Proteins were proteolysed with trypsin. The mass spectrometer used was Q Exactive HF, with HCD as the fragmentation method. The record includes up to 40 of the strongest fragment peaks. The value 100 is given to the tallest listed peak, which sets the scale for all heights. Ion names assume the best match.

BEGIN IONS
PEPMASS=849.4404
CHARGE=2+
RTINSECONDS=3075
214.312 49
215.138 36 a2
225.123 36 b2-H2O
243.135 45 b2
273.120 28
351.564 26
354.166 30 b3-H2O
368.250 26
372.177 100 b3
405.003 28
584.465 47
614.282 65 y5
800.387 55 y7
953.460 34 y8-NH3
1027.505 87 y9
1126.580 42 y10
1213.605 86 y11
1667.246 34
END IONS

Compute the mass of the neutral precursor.
From (m/z − 1.00728) × 2 we get 1696.866 Da.

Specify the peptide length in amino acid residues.
It contains 15 residues.

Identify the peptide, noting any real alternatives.
ELEISVGK[Acetyl]SVSHENK
Certainty: very strong, 99%